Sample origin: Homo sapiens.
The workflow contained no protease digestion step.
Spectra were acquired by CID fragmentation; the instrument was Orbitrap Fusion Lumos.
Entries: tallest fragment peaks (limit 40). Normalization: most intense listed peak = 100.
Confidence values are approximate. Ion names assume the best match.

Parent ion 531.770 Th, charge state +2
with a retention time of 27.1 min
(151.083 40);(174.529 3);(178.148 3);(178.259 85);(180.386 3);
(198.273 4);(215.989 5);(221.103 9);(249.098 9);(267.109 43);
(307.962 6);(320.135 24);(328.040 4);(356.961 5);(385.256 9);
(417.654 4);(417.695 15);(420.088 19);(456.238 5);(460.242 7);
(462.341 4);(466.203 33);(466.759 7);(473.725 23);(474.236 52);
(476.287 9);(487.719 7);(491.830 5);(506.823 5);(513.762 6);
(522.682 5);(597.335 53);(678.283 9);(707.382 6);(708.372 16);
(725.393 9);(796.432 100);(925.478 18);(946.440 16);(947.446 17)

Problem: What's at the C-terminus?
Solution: Proline, i.e. P.

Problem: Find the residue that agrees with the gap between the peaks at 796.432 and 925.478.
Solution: The distance between the peaks is 129.046, which fits the residue mass of glutamate (E), 129.043.

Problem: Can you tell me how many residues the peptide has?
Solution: The peptide is 9 residues long.

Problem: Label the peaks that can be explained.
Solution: y3 = 385.256 | y5 = 597.335 | y6 = 725.393 | y7 = 796.432 | y8 = 925.478 | b2 = 267.109 | b4 = 466.203 | b6 = 678.283 | b7^2+ = 417.695 | b8^2+ = 474.236 | y6-H2O = 707.382 | y6-NH3 = 708.372 | b2-H2O = 249.098 | b3-H2O = 320.135

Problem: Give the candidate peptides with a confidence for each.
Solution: HEAQPDRLP
Posterior probability: 99%

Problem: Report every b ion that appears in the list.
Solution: b2, b4, b6, b7 and b8.

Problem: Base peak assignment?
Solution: m/z 796.432 is labelled y7, which refers to the last 7 residues (AQPDRLP), charge 1+.

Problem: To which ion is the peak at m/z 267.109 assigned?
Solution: That's b2 at m/z 267.109, in other words the first 2 residues (HE), charge 1+.

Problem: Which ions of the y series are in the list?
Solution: y3, y5, y6, y7 and y8.